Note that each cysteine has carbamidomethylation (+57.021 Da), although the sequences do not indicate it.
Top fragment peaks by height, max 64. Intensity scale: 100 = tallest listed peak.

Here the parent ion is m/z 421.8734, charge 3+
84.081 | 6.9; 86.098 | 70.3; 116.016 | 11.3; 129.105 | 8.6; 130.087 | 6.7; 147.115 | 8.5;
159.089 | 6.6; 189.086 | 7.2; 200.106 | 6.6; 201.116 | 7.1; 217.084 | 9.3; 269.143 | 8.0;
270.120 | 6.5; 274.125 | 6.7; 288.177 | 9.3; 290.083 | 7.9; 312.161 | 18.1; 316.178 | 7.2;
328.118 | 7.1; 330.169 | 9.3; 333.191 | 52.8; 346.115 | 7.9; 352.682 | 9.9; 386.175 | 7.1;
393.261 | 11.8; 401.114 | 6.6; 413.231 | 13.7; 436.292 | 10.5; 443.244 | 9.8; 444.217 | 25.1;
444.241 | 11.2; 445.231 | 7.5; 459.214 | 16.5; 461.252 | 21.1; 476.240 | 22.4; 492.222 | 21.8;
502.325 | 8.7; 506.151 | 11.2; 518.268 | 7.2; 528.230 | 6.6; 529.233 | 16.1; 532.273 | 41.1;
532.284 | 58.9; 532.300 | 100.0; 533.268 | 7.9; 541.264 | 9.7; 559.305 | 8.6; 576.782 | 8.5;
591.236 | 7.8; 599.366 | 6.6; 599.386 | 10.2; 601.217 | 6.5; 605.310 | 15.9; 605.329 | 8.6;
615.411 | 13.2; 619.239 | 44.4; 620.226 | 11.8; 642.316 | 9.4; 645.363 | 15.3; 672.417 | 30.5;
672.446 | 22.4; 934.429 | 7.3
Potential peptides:
1. ISEECIAQWK: secure
Elemental formula: C55H86N14O18S | Precursor mass error: +1.5 ppm | Backbone bonds with an ion: 7 of 9 | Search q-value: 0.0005 | Source protein: Tyrosine--tRNA ligase, cytoplasmic (YARS1, P54577) | Location: 497-506 | Organism: Homo sapiens | Precursor neutral mass: 1262.598 Da | Order not fixed by the main ion series: I1-E3
Explained peaks: L/I immonium at 86.098 | y4 at 532.284 | y2 at 333.191 | b5 at 619.239 | y3-NH3 at 444.217 | y3 at 461.252 | b3-H2O at 312.161 | b4 at 459.214 | y5 at 645.363 | y3-H2O at 443.244 | b3 at 330.169 | y1 at 147.115 | y7 at 934.429 | K-NH3 immonium at 84.081 | y1-NH3 at 130.087 | W immonium at 159.089 | b5-H2O at 601.217

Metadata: The sample is from Homo sapiens. Experimental condition: material: induced pluripotent stem cells; strain: 32R1-P32. Proteolysis was carried out with trypsin. Recorded on TripleTOF 5600.